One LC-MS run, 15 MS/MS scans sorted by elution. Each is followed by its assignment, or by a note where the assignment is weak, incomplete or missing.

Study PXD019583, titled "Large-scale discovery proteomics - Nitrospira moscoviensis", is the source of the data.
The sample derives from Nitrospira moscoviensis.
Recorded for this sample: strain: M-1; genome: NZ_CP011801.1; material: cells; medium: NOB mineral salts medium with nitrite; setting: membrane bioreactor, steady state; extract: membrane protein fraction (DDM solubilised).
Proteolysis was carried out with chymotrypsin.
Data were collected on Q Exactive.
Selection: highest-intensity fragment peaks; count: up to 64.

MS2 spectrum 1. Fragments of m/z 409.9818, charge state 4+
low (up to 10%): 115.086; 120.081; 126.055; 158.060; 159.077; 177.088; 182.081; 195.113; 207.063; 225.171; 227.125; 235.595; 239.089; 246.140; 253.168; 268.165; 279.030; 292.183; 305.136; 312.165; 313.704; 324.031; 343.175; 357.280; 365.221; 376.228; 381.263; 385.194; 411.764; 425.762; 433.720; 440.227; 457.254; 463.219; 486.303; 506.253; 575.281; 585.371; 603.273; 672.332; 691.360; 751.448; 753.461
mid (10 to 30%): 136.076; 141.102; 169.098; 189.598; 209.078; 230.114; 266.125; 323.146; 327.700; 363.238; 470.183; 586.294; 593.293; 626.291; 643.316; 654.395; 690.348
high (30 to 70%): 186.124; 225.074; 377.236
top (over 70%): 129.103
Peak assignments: {"177.09": "y(2) +SA", "506.25": "y(6)", "593.29": "y(7) +S", "690.35": "y(8) +P", "129.10": "b(2)²⁺ +KK", "486.30": "b(5) +TGA", "292.18": "b(6)²⁺ +P", "654.40": "b(7) +A", "327.70": "b(7)²⁺", "753.46": "b(8) +V", "377.24": "b(8)²⁺", "425.76": "b(9)²⁺ +P", "159.08": "y(2)-H2O", "575.28": "y(7)-H2O", "672.33": "y(8)-H2O", "385.19": "y(9)-H2O²⁺", "433.72": "y(10)-H2O²⁺", "230.11": "internal-TGA", "268.17": "internal-PAV", "365.22": "internal-PAVP"}
Proposed peptide: KKTGAPAVPPPSGSGKSA (confidence 0.99)

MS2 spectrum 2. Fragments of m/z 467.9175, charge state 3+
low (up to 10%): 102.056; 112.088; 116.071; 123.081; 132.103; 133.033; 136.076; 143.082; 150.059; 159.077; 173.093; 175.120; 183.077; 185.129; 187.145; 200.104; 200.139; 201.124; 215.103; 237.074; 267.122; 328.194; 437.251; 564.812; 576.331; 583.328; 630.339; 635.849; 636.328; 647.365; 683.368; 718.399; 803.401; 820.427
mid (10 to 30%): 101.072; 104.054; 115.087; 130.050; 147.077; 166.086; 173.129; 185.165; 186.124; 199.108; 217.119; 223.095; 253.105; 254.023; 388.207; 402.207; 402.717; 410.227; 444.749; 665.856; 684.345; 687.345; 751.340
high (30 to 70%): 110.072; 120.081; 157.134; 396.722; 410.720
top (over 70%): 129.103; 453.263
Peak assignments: {"150.06": "y(1) +M", "576.33": "y(5)", "647.37": "y(6) +A", "718.40": "y(7) +A", "630.34": "y(12)²⁺", "665.86": "y(13)²⁺ +A", "143.08": "b(2) +AA", "684.35": "b(7)", "115.09": "a(2)", "101.07": "imm(Q)", "102.06": "imm(E)", "104.05": "imm(M)", "112.09": "imm(R-NH3)"}
Proposed peptide: AAQRAGEAAARKAM (confidence 0.90)

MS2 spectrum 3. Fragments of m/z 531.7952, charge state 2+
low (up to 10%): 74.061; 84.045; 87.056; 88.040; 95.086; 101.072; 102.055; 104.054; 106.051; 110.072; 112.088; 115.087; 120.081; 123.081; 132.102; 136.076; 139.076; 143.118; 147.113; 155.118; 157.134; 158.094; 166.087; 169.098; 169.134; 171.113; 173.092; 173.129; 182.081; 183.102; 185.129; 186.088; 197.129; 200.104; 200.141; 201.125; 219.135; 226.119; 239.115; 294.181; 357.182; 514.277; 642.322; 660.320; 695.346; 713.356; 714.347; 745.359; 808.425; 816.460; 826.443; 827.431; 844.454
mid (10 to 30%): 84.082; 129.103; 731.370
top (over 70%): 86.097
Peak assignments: {"106.05": "y(1) +S", "219.14": "y(2) +I", "731.37": "b(8)", "844.45": "b(9) +L", "88.04": "y(1)-H2O", "201.13": "y(2)-H2O", "642.32": "b(7)-H2O", "713.36": "b(8)-H2O", "714.35": "b(8)-NH3", "357.18": "b(8)-H2O²⁺", "826.44": "b(9)-H2O", "827.43": "b(9)-NH3", "816.46": "a(9)", "157.13": "internal-AL-CO", "173.09": "internal-TA", "185.13": "internal-AL", "200.10": "internal-QA", "74.06": "imm(T)", "84.05": "imm(Q-NH3)", "84.08": "imm(K-NH3)", "86.10": "imm(L/I)", "101.07": "imm(Q)"}
Proposed peptide: KSQAGSTALIS (confidence 0.90)

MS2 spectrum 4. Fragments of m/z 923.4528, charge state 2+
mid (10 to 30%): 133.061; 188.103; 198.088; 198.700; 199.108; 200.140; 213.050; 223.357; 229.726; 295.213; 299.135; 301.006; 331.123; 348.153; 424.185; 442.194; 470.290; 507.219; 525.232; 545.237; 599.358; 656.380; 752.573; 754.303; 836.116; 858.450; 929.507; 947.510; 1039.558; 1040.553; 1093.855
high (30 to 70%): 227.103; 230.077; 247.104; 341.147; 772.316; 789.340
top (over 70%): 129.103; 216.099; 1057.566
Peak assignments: {"133.06": "y(1) +N", "247.10": "y(2) +N", "348.15": "y(3) +T", "789.34": "y(7)", "200.14": "b(2) +AK", "599.36": "b(6)", "656.38": "b(7) +G", "929.51": "b(10) +TTA", "1057.57": "b(11) +Q", "230.08": "y(2)-NH3", "331.12": "y(3)-NH3", "545.24": "y(5)-H2O", "772.32": "y(7)-NH3", "295.21": "b(3)-H2O", "1039.56": "b(11)-H2O", "188.10": "internal-NT-CO", "198.09": "internal-NT-H2O", "199.11": "internal-PE-CO", "216.10": "internal-NT", "227.10": "internal-PE", "341.15": "internal-PEN", "442.19": "internal-PENT", "1040.55": "b(11)-H2O iso1"}
Proposed peptide: AKLNTAGTTAQPENTTNN (confidence 0.90)

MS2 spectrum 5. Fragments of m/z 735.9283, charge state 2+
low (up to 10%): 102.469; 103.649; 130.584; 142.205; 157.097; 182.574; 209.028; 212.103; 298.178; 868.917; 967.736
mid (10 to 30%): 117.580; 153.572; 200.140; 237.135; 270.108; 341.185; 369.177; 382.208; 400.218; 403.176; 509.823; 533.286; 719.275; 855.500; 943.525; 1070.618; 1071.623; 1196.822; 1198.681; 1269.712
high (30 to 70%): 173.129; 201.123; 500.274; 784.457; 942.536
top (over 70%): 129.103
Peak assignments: {"784.46": "y(7)", "855.50": "y(8) +A", "942.54": "y(9) +S", "1070.62": "y(10) +K", "1198.68": "y(12) +GA", "1269.71": "y(13) +A", "201.12": "b(2) +TV", "400.22": "b(5) +AGA", "382.21": "b(5)-H2O", "173.13": "a(2)", "1071.62": "y(10) iso1"}
Proposed peptide: TVAGAKSAPNRTALL with an M+1 precursor (confidence 0.90)

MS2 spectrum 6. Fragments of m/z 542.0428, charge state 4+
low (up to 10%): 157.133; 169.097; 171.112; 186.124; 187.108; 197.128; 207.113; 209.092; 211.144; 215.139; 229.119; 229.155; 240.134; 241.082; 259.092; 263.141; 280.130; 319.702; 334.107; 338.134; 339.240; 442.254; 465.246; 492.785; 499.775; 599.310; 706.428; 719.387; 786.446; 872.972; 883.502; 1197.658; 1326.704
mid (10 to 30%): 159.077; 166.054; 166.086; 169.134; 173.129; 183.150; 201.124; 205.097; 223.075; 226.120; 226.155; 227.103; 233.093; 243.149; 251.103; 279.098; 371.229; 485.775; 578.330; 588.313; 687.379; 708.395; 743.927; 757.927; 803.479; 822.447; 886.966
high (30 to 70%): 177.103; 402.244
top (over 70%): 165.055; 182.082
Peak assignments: {"182.08": "y(1) +Y", "205.10": "b(2) +GF", "719.39": "b(7)", "708.40": "b(13)²⁺", "757.93": "b(14)²⁺ +V", "822.45": "b(15)²⁺ +E", "886.97": "b(16)²⁺ +E", "465.25": "b(9)-H2O²⁺", "177.10": "a(2)"}
Proposed peptide: GFNKSGKEVARIQVEEPIY with an M+1 precursor (confidence 0.90)

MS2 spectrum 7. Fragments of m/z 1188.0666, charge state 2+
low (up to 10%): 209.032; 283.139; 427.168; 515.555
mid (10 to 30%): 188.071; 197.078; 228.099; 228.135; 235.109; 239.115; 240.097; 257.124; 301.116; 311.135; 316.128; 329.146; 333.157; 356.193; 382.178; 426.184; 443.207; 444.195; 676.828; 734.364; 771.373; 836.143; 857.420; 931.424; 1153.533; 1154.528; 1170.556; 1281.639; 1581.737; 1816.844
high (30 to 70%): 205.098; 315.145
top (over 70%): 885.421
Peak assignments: {"205.10": "y(1) +W", "333.16": "y(2) +Q", "228.10": "b(3) +(+27.99)-AAG", "329.15": "b(4) +T", "771.37": "b(8)", "885.42": "b(9) +N", "1153.53": "b(12) +PGN", "1281.64": "b(13) +K", "676.83": "b(14)²⁺ +A", "1581.74": "b(16) +ND", "315.15": "y(2)-H2O", "316.13": "y(2)-NH3", "443.21": "y(3)-H2O", "444.20": "y(3)-NH3", "311.14": "b(4)-H2O", "382.18": "b(5)-H2O", "857.42": "a(9)", "228.14": "internal-VQ", "235.11": "internal-AY", "257.12": "internal-QQ", "301.12": "internal-AND", "356.19": "internal-VQQ", "1154.53": "b(12) iso1"}
Proposed peptide: (+27.99)-AAGTATNRNPGNKANDAYVQQW (confidence 0.40); alternatively anything else (confidence 0.60)

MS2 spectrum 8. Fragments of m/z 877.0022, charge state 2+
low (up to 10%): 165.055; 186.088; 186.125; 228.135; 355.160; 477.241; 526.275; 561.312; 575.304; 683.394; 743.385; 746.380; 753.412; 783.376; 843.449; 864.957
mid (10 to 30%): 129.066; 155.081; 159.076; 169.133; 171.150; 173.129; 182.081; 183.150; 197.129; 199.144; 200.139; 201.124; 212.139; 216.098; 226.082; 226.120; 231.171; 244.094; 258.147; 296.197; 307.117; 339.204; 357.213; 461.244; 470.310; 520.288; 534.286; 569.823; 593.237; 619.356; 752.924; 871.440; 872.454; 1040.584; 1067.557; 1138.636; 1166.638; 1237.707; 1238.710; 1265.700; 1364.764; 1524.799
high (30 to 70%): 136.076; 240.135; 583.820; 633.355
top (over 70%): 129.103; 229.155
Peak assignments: {"231.17": "y(2) +VL", "244.09": "b(2) +(+27.99)-SQ", "743.39": "b(6)", "871.44": "b(7) +Q", "1067.56": "b(9) +PV", "534.29": "b(9)²⁺", "1166.64": "b(10) +V", "583.82": "b(10)²⁺", "1265.70": "b(11) +V", "633.36": "b(11)²⁺", "1364.76": "b(12) +V", "226.08": "b(2)-H2O", "575.30": "b(10)-NH3²⁺", "752.92": "b(14)-H2O²⁺", "753.41": "b(14)-NH3²⁺", "216.10": "a(2)", "843.45": "a(7)", "1138.64": "a(10)", "1237.71": "a(11)", "240.14": "internal-VGT-H2O", "258.15": "internal-VGT", "296.20": "internal-PVV", "357.21": "internal-VVGT", "1238.71": "a(11) iso1"}
Proposed peptide: (+27.99)-SQSKQRQPVVVVGTVL (confidence 0.80); alternatively anything else (confidence 0.20)

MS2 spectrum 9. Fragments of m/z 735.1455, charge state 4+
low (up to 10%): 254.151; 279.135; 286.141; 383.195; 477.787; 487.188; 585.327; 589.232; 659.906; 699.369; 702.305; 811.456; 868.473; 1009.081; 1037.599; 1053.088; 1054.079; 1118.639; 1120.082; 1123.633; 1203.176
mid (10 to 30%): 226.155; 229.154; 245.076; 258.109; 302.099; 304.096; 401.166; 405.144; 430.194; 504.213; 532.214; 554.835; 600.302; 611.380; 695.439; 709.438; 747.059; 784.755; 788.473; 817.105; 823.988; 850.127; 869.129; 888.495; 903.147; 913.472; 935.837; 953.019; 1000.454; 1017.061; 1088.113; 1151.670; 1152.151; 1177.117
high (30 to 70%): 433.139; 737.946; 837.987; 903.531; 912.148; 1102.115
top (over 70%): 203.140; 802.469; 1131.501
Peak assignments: {"203.14": "y(2) +AL", "585.33": "y(6)", "903.53": "y(17)²⁺", "1054.08": "y(20)²⁺ +EGD", "1203.18": "y(23)²⁺ +GIK", "802.47": "y(23)³⁺", "304.10": "b(3) +MGD", "433.14": "b(4) +E", "532.21": "b(5) +V", "589.23": "b(6) +G", "702.31": "b(7) +I", "1131.50": "b(11)", "1120.08": "b(21)²⁺", "747.06": "b(21)³⁺", "784.76": "b(22)³⁺ +I", "817.11": "b(23)³⁺ +P", "850.13": "b(24)³⁺ +V", "869.13": "b(25)³⁺ +G", "912.15": "b(26)³⁺ +E", "935.84": "b(27)³⁺ +A", "405.14": "a(4)", "504.21": "a(5)", "245.08": "internal-DE", "254.15": "internal-PVG", "258.11": "internal-GEA", "286.14": "internal-EVG", "302.10": "internal-GDE", "383.20": "internal-PVGE", "401.17": "internal-GDEV", "430.19": "internal-KEGD"}
Proposed peptide: MGDEVGIKEGDPVKRTGRIAEIPVGEAL with an M+1 precursor (confidence 0.99)

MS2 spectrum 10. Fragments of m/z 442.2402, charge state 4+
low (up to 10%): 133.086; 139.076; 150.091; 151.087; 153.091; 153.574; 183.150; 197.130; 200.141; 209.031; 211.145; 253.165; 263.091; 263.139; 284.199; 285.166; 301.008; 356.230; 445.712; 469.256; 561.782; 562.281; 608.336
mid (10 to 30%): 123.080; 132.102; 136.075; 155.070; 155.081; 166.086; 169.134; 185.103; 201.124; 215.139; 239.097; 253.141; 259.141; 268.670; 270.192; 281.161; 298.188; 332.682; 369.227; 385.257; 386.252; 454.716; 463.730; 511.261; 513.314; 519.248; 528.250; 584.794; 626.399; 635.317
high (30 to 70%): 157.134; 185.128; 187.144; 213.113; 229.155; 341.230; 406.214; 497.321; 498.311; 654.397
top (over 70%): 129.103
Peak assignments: {"166.09": "y(1) +F", "469.26": "y(3) +FR", "406.21": "y(6)²⁺ +GER", "463.73": "y(7)²⁺ +D", "528.25": "y(8)²⁺ +E", "584.79": "y(9)²⁺ +L", "635.32": "y(10)²⁺ +T", "185.10": "b(1) +(+27.99)-R", "298.19": "b(2) +L", "369.23": "b(3) +A", "497.32": "b(4) +K", "356.23": "b(6)²⁺ +TL", "608.34": "y(4)-NH3", "454.72": "y(7)-H2O²⁺", "519.25": "y(8)-H2O²⁺", "281.16": "b(2)-NH3", "270.19": "a(2)", "341.23": "a(3)"}
Proposed peptide: (+27.99)-RLAKTLEDGERFRF (confidence 0.80); alternatively anything else (confidence 0.20)

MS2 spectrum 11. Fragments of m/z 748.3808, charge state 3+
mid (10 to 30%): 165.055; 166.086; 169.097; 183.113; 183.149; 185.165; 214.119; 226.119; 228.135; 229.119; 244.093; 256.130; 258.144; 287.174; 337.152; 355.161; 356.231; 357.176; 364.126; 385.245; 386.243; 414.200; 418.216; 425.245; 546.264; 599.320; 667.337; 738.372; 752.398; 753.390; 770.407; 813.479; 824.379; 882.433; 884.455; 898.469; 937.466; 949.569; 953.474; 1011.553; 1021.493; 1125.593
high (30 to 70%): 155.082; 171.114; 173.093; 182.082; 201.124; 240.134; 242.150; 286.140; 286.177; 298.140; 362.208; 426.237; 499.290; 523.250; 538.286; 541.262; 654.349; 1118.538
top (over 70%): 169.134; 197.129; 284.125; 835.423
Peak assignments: {"182.08": "y(1) +Y", "538.29": "y(4) +KDL", "667.34": "y(5) +E", "738.37": "y(6) +A", "835.42": "y(7) +P", "418.22": "y(7)²⁺", "1021.49": "y(9) +GE", "1118.54": "y(10) +P", "242.15": "b(3) +AGL", "357.18": "b(4) +D", "414.20": "b(5) +G", "898.47": "b(9)", "1011.55": "b(10) +I", "1125.59": "b(11) +N", "753.39": "b(15)²⁺", "284.13": "internal-PGE", "286.14": "internal-GLD", "298.14": "internal-EPA", "355.16": "internal-GEPA", "356.23": "internal-NKI", "426.24": "internal-PAEK", "541.26": "internal-PAEKD", "654.35": "internal-PAEKDL"}
Proposed peptide: AGLDGIENKINPGEPAEKDLY (confidence 0.99)

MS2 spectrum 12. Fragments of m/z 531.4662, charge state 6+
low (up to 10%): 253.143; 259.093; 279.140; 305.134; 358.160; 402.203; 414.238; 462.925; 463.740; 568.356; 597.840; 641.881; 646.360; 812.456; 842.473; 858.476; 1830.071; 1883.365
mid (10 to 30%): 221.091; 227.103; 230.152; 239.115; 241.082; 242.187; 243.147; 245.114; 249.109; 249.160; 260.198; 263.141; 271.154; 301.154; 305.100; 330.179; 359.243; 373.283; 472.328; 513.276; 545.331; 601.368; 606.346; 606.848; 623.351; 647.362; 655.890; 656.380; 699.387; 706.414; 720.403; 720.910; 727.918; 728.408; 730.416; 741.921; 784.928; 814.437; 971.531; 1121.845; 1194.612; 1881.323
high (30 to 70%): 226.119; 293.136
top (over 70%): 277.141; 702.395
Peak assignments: {"971.53": "y(8)", "414.24": "y(10)³⁺ +IR", "702.40": "y(11)²⁺ +Y", "243.15": "b(2) +NK", "330.18": "b(3) +S", "814.44": "b(8)", "606.35": "b(11)²⁺ +RIQ", "655.89": "b(12)²⁺ +V", "720.40": "b(13)²⁺ +E", "784.93": "b(14)²⁺ +E", "656.38": "y(5)-H2O", "226.12": "b(2)-NH3", "597.84": "b(11)-NH3²⁺", "647.36": "b(12)-NH3²⁺", "358.16": "internal-VEE", "606.85": "b(11)²⁺ iso1", "720.91": "b(13)²⁺ iso1"}
Proposed peptide: NKSGKEVARIQVEEPIYIRPAERVTWL with an M+2 precursor (confidence 0.90)

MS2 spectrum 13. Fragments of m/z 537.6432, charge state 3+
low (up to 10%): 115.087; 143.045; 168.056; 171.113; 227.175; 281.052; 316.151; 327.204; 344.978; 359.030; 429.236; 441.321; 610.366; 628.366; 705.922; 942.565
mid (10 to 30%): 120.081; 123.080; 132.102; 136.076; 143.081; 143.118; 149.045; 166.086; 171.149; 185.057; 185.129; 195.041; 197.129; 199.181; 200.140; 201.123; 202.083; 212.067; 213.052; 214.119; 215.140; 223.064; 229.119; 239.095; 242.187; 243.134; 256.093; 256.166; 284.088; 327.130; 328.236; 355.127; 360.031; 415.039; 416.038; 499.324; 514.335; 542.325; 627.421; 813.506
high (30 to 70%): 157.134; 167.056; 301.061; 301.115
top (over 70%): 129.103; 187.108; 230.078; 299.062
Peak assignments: {"187.11": "y(2) +PA", "514.34": "y(5) +KAK", "627.42": "y(6) +I", "942.57": "y(9) +ESV", "230.08": "b(2) +DN", "301.12": "b(3) +A", "212.07": "b(2)-H2O", "213.05": "b(2)-NH3", "284.09": "b(3)-NH3", "355.13": "b(4)-NH3", "202.08": "a(2)", "214.12": "internal-AAA", "256.17": "internal-AAI", "316.15": "internal-ESV", "327.20": "internal-AAAI", "328.24": "internal-KAK", "429.24": "internal-IESV", "441.32": "internal-IKAK"}
Proposed peptide: DNAAAIIESVIKAKPA (confidence 0.90)

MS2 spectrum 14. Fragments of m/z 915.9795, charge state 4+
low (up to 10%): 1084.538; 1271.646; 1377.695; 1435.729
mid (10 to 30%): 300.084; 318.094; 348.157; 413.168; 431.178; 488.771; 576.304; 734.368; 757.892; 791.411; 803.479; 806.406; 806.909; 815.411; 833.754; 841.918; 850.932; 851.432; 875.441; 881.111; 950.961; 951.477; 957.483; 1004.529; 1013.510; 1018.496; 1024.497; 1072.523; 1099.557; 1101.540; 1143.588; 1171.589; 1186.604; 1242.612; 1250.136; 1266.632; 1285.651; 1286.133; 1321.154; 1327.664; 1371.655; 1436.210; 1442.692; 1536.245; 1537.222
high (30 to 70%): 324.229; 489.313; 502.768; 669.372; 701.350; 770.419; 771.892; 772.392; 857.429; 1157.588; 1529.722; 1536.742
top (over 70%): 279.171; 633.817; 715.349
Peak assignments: {"279.17": "y(2) +IF", "489.31": "y(4) +PI", "669.37": "b(7)", "770.42": "b(8) +T", "1004.53": "b(10) +PH", "502.77": "b(10)²⁺", "576.30": "b(11)²⁺ +F", "1266.63": "b(12) +D", "633.82": "b(12)²⁺", "715.35": "b(13)²⁺ +Y", "771.89": "b(14)²⁺ +I", "815.41": "b(15)²⁺ +S", "850.93": "b(16)²⁺ +A", "950.96": "b(18)²⁺ +EA", "1072.52": "b(20)²⁺ +SR", "734.37": "b(21)³⁺ +G", "1157.59": "b(22)²⁺ +I", "1250.14": "b(24)²⁺ +GQ", "833.75": "b(24)³⁺", "1285.65": "b(25)²⁺ +A", "857.43": "b(25)³⁺", "1321.15": "b(26)²⁺ +A", "881.11": "b(26)³⁺", "1377.70": "b(27)²⁺ +L", "1536.25": "b(30)²⁺ +DSD", "1024.50": "b(30)³⁺", "1271.65": "y(12)-NH3", "1436.21": "y(27)-H2O²⁺", "806.41": "b(15)-H2O²⁺", "841.92": "b(16)-H2O²⁺", "300.08": "internal-DSD-H2O", "318.09": "internal-DSD", "324.23": "internal-PII", "431.18": "internal-LDSD", "772.39": "b(14)²⁺ iso1", "806.91": "b(15)-H2O²⁺ iso1", "851.43": "b(16)²⁺ iso1", "1536.74": "b(30)²⁺ iso1"}
Proposed peptide: GAVIRGDTPHFDYISAEASRGIGQAALDSDVPIIF with an M+2 precursor (confidence 0.90)

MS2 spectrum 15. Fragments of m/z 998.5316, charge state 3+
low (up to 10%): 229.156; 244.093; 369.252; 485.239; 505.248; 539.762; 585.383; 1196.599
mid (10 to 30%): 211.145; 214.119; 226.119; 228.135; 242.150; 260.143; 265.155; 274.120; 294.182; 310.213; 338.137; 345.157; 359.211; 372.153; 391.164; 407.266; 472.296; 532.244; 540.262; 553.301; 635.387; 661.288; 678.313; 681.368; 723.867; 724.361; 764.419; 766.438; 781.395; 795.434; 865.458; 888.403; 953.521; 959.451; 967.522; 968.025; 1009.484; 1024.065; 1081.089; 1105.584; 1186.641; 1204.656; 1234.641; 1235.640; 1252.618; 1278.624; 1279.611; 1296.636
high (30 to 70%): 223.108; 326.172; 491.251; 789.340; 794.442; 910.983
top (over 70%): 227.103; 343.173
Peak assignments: {"265.16": "y(2) +VF", "491.25": "y(4) +PE", "343.17": "b(3) +RAD", "1009.48": "b(9)", "505.25": "b(9)²⁺", "1296.64": "b(12) +SVT", "539.76": "b(10)-H2O²⁺", "1278.62": "b(12)-H2O", "1279.61": "b(12)-NH3", "294.18": "internal-PPV", "310.21": "internal-PVI", "326.17": "internal-VPE", "407.27": "internal-PPVI", "540.26": "b(10)-H2O²⁺ iso1"}
Proposed peptide: RADPHGFLDSVTPPVILDEVQNVPEVF with an M+3 precursor (confidence 0.50); alternatively RADPHGFLDSVTPPVILDEVQN(+0.98)VPEVF with an M+2 precursor (confidence 0.05); alternatively anything else (confidence 0.45)
A deamidated peptide is hard to tell from a heavier isotope of the unmodified one.